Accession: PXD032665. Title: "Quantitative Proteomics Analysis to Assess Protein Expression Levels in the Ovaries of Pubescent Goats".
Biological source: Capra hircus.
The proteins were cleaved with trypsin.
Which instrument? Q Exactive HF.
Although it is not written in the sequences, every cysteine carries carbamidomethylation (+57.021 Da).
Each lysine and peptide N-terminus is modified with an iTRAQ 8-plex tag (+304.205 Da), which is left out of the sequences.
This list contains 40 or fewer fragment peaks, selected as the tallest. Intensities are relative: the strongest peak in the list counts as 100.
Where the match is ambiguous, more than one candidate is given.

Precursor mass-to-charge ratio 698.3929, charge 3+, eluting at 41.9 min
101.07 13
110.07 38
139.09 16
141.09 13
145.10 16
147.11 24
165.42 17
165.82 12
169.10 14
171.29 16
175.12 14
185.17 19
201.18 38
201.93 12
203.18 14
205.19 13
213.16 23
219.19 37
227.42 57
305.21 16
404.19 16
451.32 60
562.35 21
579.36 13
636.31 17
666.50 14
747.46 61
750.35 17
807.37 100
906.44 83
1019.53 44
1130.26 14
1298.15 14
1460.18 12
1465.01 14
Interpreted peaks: 101.07 Q immonium, 169.10 internal PA, 185.17 internal VL-CO, 213.16 internal VL, 305.21 intact tag, 451.32 y1, 562.35 y2-NH3, 636.31 b3, 747.46 y4, 750.35 b4, 807.37 b5, 906.44 b6, 1019.53 b7
Proposed peptide: TDDNGVLVLDPAQK - 0.99
Error: -2.7 ppm | Share of listed intensity explained: 53% | Protein's organism: Capra hircus | Precursor neutral mass: 2092.157 Da | Order taken from the database: T1-D3, V8-D10, P11-Q13